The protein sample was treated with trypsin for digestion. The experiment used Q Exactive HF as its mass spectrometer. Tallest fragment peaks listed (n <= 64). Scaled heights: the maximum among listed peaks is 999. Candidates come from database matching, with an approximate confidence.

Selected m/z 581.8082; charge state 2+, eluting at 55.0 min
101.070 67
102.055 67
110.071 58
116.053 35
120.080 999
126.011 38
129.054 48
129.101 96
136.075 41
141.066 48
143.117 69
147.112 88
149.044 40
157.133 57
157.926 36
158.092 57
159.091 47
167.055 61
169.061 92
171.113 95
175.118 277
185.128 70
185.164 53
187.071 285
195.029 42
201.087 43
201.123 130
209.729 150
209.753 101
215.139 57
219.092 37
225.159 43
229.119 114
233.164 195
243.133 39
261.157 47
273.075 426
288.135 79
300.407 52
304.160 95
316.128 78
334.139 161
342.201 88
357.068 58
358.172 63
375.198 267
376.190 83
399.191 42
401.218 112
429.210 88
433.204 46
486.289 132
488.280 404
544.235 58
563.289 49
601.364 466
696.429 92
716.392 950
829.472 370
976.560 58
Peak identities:
  175.12 y1 +R
  304.16 y2 +E
  375.20 y3 +A
  488.28 y4 +L
  601.36 y5 +L
  716.39 y6 +N(+0.98)
  829.47 y7 +I
  187.07 b2 +EG
  334.14 b3 +F
  158.09 y1-NH3
  358.17 y3-NH3
  169.06 b2-H2O
  316.13 b3-H2O
  429.21 b4-H2O
  544.24 b5-H2O
  102.06 a1
  157.13 int. LA-CO
  185.13 int. LA
  201.09 int. AE
  201.12 int. IN(+0.98)-CO
  229.12 int. IN(+0.98)
  233.16 int. FI-CO
  261.16 int. FI
  342.20 int. IN(+0.98)L
  433.20 int. GFIN(+0.98)
  120.08 immonium F
Shortlist:
* EGFIN(+0.98)LLAER, high, 99%
Molecular formula: C52H83N13O17 | Theoretical neutral mass: 1161.6030 Da | Share of listed intensity explained: 68% | Bonds covered: 8 of 9 | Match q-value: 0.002 | Observed mass: 1161.602 Da | Order not shown by the fragments: E1-G2